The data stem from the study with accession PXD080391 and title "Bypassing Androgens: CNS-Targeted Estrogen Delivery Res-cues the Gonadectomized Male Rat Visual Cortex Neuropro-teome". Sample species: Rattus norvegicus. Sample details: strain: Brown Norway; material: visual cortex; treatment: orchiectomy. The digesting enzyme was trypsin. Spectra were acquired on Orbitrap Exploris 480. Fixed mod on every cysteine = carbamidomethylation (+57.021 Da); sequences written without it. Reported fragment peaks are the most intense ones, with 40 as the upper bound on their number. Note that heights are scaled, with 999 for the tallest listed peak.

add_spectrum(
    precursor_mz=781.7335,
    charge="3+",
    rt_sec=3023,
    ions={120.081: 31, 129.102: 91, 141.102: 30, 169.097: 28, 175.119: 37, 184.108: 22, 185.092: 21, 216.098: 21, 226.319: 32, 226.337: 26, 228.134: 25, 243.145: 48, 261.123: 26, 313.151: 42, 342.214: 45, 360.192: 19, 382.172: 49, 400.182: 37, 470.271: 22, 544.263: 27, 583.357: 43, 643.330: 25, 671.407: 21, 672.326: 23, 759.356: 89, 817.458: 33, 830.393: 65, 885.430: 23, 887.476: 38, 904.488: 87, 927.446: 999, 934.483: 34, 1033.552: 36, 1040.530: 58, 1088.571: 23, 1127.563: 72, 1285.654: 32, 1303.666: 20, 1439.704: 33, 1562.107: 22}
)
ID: NKVQLSFSPSQSLPASQTHMR 99%
Mods: none
Molecular formula: C100H163N31O32S
Calculated mass: 2342.1801 Da
Mass error: -0.6 ppm
Matched intensity: 82%
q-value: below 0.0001
Fragment annotation: 175.119 y_1 | 544.263 y_4 | 672.326 y_5 | 759.356 y_6 | 830.393 y_7 | 927.446 y_8 | 1040.530 y_9 | 1127.563 y_10 | 1439.704 y_13 | 243.145 b_2 | 342.214 b_3 | 470.271 b_4 | 583.357 b_5 | 817.458 b_7 | 904.488 b_8 | 1088.571 b_10 | 1303.666 b_12 | 1285.654 b_12-H2O | 643.330 b_12-H2O++ | 141.102 internal PA-CO | 169.097 internal PA | 185.092 internal SP | 216.098 internal SQ | 228.134 internal VQ | 313.151 internal PSQ | 400.182 internal SPSQ | 120.081 Imm-F